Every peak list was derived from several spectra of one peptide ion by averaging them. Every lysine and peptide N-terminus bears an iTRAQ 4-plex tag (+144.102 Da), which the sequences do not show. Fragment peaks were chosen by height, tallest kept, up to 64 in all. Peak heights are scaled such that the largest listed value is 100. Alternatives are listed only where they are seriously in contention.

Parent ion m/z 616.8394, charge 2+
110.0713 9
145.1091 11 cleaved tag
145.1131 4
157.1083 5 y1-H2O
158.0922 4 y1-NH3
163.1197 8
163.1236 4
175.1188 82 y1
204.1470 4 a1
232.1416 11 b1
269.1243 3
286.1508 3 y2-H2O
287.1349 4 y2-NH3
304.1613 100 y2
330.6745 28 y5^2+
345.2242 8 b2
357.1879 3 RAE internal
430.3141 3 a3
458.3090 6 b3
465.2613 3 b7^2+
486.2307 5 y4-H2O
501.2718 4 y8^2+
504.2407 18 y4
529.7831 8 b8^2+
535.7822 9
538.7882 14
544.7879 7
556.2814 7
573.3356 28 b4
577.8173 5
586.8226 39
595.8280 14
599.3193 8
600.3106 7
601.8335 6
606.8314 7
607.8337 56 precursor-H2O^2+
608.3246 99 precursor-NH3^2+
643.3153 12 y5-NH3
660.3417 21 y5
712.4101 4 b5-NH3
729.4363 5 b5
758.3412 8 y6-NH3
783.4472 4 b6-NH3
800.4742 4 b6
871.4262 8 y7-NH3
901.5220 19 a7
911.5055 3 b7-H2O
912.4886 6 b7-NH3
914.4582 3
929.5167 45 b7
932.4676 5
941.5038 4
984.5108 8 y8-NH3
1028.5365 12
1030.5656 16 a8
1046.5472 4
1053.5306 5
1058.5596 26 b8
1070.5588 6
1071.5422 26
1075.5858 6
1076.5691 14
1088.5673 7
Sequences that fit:
#1 SLLDRAEER, probability 99%
Molecular formula: C48[13C]3H89N16[15N]O18; Share of listed intensity explained: 74%; Order not fixed by the main ion series: none

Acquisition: Origin (species): Plasmodium falciparum. Fragmentation by HCD.